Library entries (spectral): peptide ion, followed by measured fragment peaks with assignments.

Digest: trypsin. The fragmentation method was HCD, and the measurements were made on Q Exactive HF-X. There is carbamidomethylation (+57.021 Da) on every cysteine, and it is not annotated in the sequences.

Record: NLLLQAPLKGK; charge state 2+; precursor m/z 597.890
101.073  0.07 immonium Q; 110.073  0.09; 120.083  0.17; 128.109  0.08; 129.104  0.45 y1-H2O+; 130.088  0.14 y1-NH3+
133.088  0.11; 136.077  0.07; 143.120  0.07; 147.115  0.29 y1+; 155.120  0.07; 157.136  0.10
171.117  0.06; 171.152  1.00; 173.131  0.35; 183.116  0.23; 185.131  0.10; 185.167  0.08
199.147  0.41; 199.181  0.09; 200.142  0.81 a2+; 201.126  0.30; 204.137  0.12 y2+; 211.147  0.05
226.122  0.12; 227.178  0.07; 228.137  0.63 b2+; 229.120  0.09; 233.168  0.09; 242.153  0.04
244.132  0.09; 254.153  0.05; 261.160  0.24; 262.141  0.23; 272.163  0.06; 282.185  0.15 int(APL)
300.160  0.07; 300.948  0.04; 302.089  0.06; 313.228  0.08 a3+; 319.115  0.10; 324.196  0.06 b3-NH3+
332.233  0.10 y3+; 339.244  0.16 int(PLK); 341.223  0.59 b3+; 347.108  0.05; 353.225  0.05; 361.213  0.10
371.196  0.09; 372.194  0.07; 375.106  0.08; 389.221  0.05; 398.245  0.04; 410.288  0.05
417.118  0.05; 428.292  0.11 y4-NH3+; 432.252  0.18; 434.143  0.06; 454.312  0.05 b4+; 484.333  0.07
484.823  0.05; 486.217  0.04; 536.288  0.13; 542.374  0.34 y5+; 545.337  0.07; 546.344  0.08
551.759  0.05; 608.784  0.05; 613.411  0.28 y6+; 636.326  0.06; 649.207  0.04; 660.364  0.09
666.292  0.06; 687.897  0.06; 688.398  0.08; 723.463  0.08; 724.445  0.16 y7-NH3+; 731.422  0.13
732.410  0.21; 739.832  0.15; 741.472  0.24 y7+; 748.373  0.16; 764.374  0.05; 765.378  0.13
787.861  0.06; 796.374  0.14; 826.357  0.04; 843.376  0.04; 844.379  0.06; 854.557  0.52 y8+
877.417  0.04; 893.421  0.08; 894.424  0.20; 964.443  0.07; 965.450  0.09; 967.644  0.31 y9+
992.494  0.05; 993.492  0.19; 1004.560  0.06; 1094.543  0.07
Match probability: 99%

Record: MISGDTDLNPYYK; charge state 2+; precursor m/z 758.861
102.057  0.02; 104.055  0.11 immonium M; 110.073  0.02; 120.083  0.46; 129.104  0.11 y1-H2O+; 130.088  0.06 y1-NH3+
136.077  0.09 immonium Y; 143.120  0.03; 147.115  0.15 y1+; 171.115  0.02; 172.118  0.19; 175.121  0.10
177.105  0.05; 185.167  0.07; 201.090  0.02; 201.127  0.05 int(IS); 202.086  0.03; 205.101  0.04
213.163  0.14; 217.105  0.09; 217.140  1.00 a2+; 228.138  0.03 int(LN); 233.132  0.02 int(PY-CO); 234.128  0.04
235.111  0.02; 243.139  0.02; 245.096  0.08; 245.136  0.24 b2+; 246.185  0.04; 259.097  0.02
260.090  0.04 int(SGD); 261.127  0.02 int(PY); 262.122  0.19; 263.104  0.02; 263.130  0.02; 265.122  0.03
293.117  0.05; 300.162  0.02; 300.913  0.02; 300.956  0.03; 310.181  0.15 y2+; 317.114  0.02
326.249  0.02; 332.168  0.05 b3+; 354.225  0.02; 375.174  0.02 int(NPY); 418.058  0.02; 424.193  0.02 int(PYY)
439.226  0.04; 446.222  0.04; 447.152  0.05; 453.297  0.03; 458.159  0.02; 476.169  0.02
481.257  0.03; 502.764  0.03; 515.218  0.02; 532.250  0.02; 552.309  0.03; 554.296  0.02
570.300  0.32 y4+; 571.310  0.06; 580.321  0.02; 589.258  0.02; 593.304  0.02; 612.811  0.02
613.304  0.03; 613.401  0.04; 643.356  0.03; 644.345  0.02; 666.357  0.09; 684.345  0.08 y5+
686.276  0.02; 703.303  0.03; 738.396  0.03; 740.489  0.03; 741.357  0.04; 741.480  0.03
749.414  0.02; 750.381  0.04; 779.438  0.07; 797.436  0.06 y6+; 821.413  0.02; 891.433  0.13
894.467  0.05; 912.462  0.05 y7+; 938.456  0.05; 981.500  0.21; 1004.526  0.02; 1013.503  0.09 y8+
1014.531  0.03; 1078.526  0.03; 1095.543  0.05; 1128.552  0.03 y9+; 1142.562  0.03; 1159.635  0.04
1185.562  0.09 y10+; 1254.600  0.03 y11-H2O+; 1272.588  0.39 y11+; 1371.804  0.02
Match probability: 99%

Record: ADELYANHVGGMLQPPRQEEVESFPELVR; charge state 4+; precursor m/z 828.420
102.057  0.12 immonium E; 120.083  0.45 immonium F; 129.104  0.07; 131.073  0.07; 133.088  1.00; 136.078  0.07 immonium Y
141.068  0.11; 147.115  0.07; 157.136  0.08; 159.079  0.14 a2+; 175.099  0.06; 175.121  0.07 y1+
177.115  0.35; 185.131  0.13; 187.074  0.40 b2+; 199.099  0.04; 221.142  0.07; 226.158  0.06
243.128  0.06; 244.169  0.43; 245.081  0.06; 287.153  0.05; 288.140  0.05; 307.191  0.35 y5++
316.118  0.40 b3+; 357.254  0.17; 358.164  0.05 int(DEL); 369.184  0.05; 383.197  0.08; 387.276  0.07 y3+
401.208  0.06 a4+; 429.203  0.11 b4+; 472.287  0.05; 483.249  0.05; 501.275  0.13; 516.321  0.05 y4+
564.265  0.05 b11++; 585.291  0.07; 592.275  0.05 b5+; 610.282  0.07; 613.375  0.77 y5+; 737.369  0.07 int(PPRQEE)
742.406  0.71; 760.449  0.10 y6+; 771.356  0.05; 833.962  0.06; 844.892  0.07; 845.407  0.08
847.479  0.23 y7+; 883.445  0.05; 891.425  0.12; 891.928  0.30; 897.974  0.05 y15-NH3++; 901.460  0.08
906.480  0.69 y15++; 907.790  0.06; 908.455  0.06; 914.410  0.06 b8+; 914.921  0.08; 923.009  0.06
923.425  0.27; 923.923  0.95; 955.505  0.05; 961.487  0.34 y25+++; 962.176  0.18; 965.479  0.07
970.513  0.11 y16++; 976.519  0.10 y8+; 991.029  0.08; 991.526  0.17; 999.187  0.10 y26+++; 1013.482  0.06 b9+
1016.487  0.05; 1022.544  0.14; 1027.051  0.05 y17++; 1034.505  0.06; 1036.528  0.05; 1040.565  0.04
1042.214  0.06 y27+++; 1071.513  0.07; 1075.573  0.05; 1080.870  0.05; 1084.579  0.06; 1118.551  0.11 b20++
1121.580  0.05; 1149.137  0.05; 1149.600  0.29 y20++; 1163.554  0.10; 1164.557  0.12; 1168.078  0.06 b21++
1199.141  0.06 y21++; 1199.628  0.09; 1232.604  0.05 b22++; 1258.577  0.11 b12+; 1262.621  0.05; 1263.624  0.06
1267.115  0.12 b23-H2O++; 1371.650  0.06 b13+; 1499.717  0.06 b14+; 1603.686  0.07
Match probability: 99%

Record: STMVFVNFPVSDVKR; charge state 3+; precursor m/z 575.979
101.073  0.02; 102.057  0.04; 103.056  0.02; 104.055  0.30 immonium M; 110.073  0.02; 116.072  0.14
120.083  1.00 immonium F; 129.104  0.06; 130.067  0.02; 130.088  0.02; 136.078  0.03; 143.083  0.10
143.120  0.07; 147.115  0.04; 158.102  0.02; 159.093  0.03; 161.094  0.12 a2+; 169.136  0.05 int(PV-CO)
171.079  0.06 b2-H2O+; 173.095  0.03; 175.122  0.13 y1+; 185.167  0.02; 186.093  0.06; 189.090  0.16 b2+
197.131  0.03 int(PV); 199.183  0.02; 201.090  0.03; 203.124  0.17 int(MV-CO); 205.102  0.03 int(TM-CO); 214.122  0.08 int(VN)
215.142  0.02; 219.152  0.20 int(VF-CO); 231.119  0.11 int(MV); 233.099  0.02 int(TM); 233.168  0.08; 234.127  0.11 int(NF-CO)
235.109  0.03; 243.112  0.03; 243.138  0.03; 247.147  0.18 int(VF); 249.127  0.49; 261.163  0.04
262.122  0.04 int(NF); 263.106  0.03; 277.122  0.25; 298.107  0.04; 300.943  0.04; 302.121  0.23 b3-H2O+
316.119  0.08; 320.132  0.10 b3+; 322.190  0.03; 331.171  0.02; 334.143  0.08; 344.161  0.02
346.217  0.02 int(VFV); 361.192  0.20 int(FVN); 376.191  0.02; 378.189  0.08 int(MVF); 391.211  0.03; 400.740  0.18 y7++
402.288  0.06 y3+; 419.196  0.03; 429.240  0.02; 435.193  0.05; 460.260  0.02 int(VFVN); 463.189  0.02
474.275  0.07 y8++; 480.267  0.05; 484.757  0.03; 508.259  0.04 int(FVNF); 515.304  0.03; 522.787  0.02 y9-NH3++
530.251  0.02; 531.305  0.05; 531.797  0.02; 532.331  0.24; 558.290  0.03; 580.833  0.06 y10++
589.352  0.02; 604.350  0.13 y5+; 633.380  0.16; 654.369  0.09 y11++; 703.420  0.09 y6+; 703.908  0.04 y12++
761.440  0.05; 775.445  0.03; 783.446  0.02 y7-NH3+; 800.473  0.74 y7+; 818.459  0.08; 857.474  0.03
858.458  0.02; 875.485  0.76; 890.467  0.02; 947.541  0.14 y8+; 986.525  0.03; 1004.527  0.10
1044.568  0.03 y9-NH3+; 1045.558  0.02; 1061.589  0.18 y9+; 1160.656  0.05 y10+
Match probability: 99%

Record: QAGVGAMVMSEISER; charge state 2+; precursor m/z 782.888
101.073  0.08 a1+; 120.083  0.10; 129.104  0.25 int(GV-CO); 130.088  0.04; 133.088  0.21; 134.393  0.04
136.078  0.06; 143.120  0.12; 147.115  0.10; 154.099  0.05; 155.084  0.11; 157.099  0.04 int(GV)
171.115  0.11; 172.110  0.22 a2+; 175.121  0.18 y1+; 177.115  0.09; 182.095  0.13 b2-H2O+; 183.079  0.08 b2-NH3+
183.115  0.04; 197.131  0.05; 200.106  0.35 b2+; 223.110  0.04; 228.138  0.15 int(AGV); 229.122  0.04
239.116  0.08 b3-H2O+; 240.100  0.05 b3-NH3+; 248.164  0.10; 251.107  0.06; 257.128  0.30 b3+; 260.109  0.05 int(GAM)
271.180  0.04; 284.200  0.04; 285.159  0.06 int(AGVG); 299.175  0.05; 300.927  0.06; 305.186  0.30
310.190  0.14; 311.175  0.34; 314.190  0.07; 328.202  0.17 a4+; 338.187  0.19 b4-H2O+; 339.170  0.16 b4-NH3+
356.197  0.19 b4+; 358.142  0.06; 367.239  0.11; 368.197  0.05; 391.200  0.14 y3+; 395.208  0.05 b5-H2O+
396.194  0.48 b5-NH3+; 413.216  0.04 b5+; 420.216  0.13; 434.242  0.04; 439.236  0.04; 466.244  0.05 b6-H2O+
466.310  0.04; 467.232  0.44 b6-NH3+; 471.229  0.10; 484.255  0.05 b6+; 504.284  0.12 y4+; 533.301  0.12
563.285  0.06; 568.300  0.04; 597.291  0.05 b7-H2O+; 598.274  0.13 b7-NH3+; 598.395  0.05; 603.335  0.08
615.299  0.04 b7+; 633.324  0.07 y5+; 637.286  0.04; 668.361  0.04; 674.348  0.04; 690.356  0.06
691.355  0.06; 696.362  0.06 b8-H2O+; 697.346  0.05 b8-NH3+; 720.362  0.29 y6+; 764.872  0.07; 765.384  0.21
773.882  0.86 precursor-H2O++; 830.495  0.05; 833.411  0.04; 846.444  0.07; 851.404  0.61 y7+; 904.459  0.04
950.474  0.49 y8+; 961.470  0.09; 962.473  0.12; 1005.517  0.05; 1075.562  0.07; 1081.517  0.81 y9+
1119.553  0.07; 1152.555  0.22 y10+; 1209.577  1.00 y11+; 1266.635  0.07; 1308.647  0.10 y12+; 1365.671  0.32 y13+
1394.694  0.04; 1432.696  0.09; 1433.680  0.04; 1436.686  0.04
Match probability: 99%